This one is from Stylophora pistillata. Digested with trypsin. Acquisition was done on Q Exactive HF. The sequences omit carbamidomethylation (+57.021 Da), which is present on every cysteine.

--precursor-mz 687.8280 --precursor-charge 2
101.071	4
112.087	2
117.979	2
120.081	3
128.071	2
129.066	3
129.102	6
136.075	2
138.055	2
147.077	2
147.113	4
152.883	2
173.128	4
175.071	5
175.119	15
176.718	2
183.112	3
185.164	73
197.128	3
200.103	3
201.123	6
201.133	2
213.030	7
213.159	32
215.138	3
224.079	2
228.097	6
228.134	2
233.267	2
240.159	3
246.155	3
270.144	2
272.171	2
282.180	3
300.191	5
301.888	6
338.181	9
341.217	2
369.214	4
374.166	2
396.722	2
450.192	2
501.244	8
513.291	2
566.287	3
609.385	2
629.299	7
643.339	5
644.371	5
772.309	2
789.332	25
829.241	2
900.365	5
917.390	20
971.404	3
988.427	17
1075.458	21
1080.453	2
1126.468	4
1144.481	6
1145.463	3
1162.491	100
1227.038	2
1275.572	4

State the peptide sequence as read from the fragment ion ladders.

Precursor m/z = 687.8280, charge = 2+, neutral mass = 1373.641 Da.

y series | from C-terminus | start H2O + H+ (19.018):
y1 175.119: +156.101 = R
y2 338.181: +163.062 = Y
y3 501.244: +163.063 = Y
y4 629.299: +128.055 = Q
y5 789.332: +160.033 = C(+57.02)
y6 917.390: +128.058 = Q
y7 988.427: +71.037 = A
y8 1075.458: +87.031 = S
y9 1162.491: +87.033 = S
y10 1275.572: +113.081 = L/I
From the last y ion to the intact peptide (MH+): 99.08 = V

We read the b series from the N-terminus, starting from a proton (1.007):
b2 213.159: +212.152 = a gap, perhaps L/I + V
b3 300.191: +87.032 = S

The matching sequence is VISSAQCQYYR, which has a calculated mass of 1373.640 Da. Caveat: nothing in these steps tells L from I.

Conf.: near certain
Peak assignments: 101.071: imm Q; 112.087: imm R-NH3; 136.075: imm Y; 147.077: internal SS-CO; 173.128: internal IS-CO; 175.071: internal SS; 175.119: y1; 183.112: internal IS-H2O; 185.164: a2; 200.103: internal AQ; 201.123: internal IS; 213.159: b2; 282.180: b3-H2O; 300.191: b3; 338.181: y2; 369.214: b4-H2O; 374.166: internal SSAQ; 501.244: y3; 629.299: y4; 772.309: y5-NH3; 789.332: y5; 900.365: y6-NH3; 917.390: y6; 971.404: y7-NH3; 988.427: y7; 1075.458: y8; 1144.481: y9-H2O; 1145.463: y9-NH3; 1162.491: y9; 1275.572: y10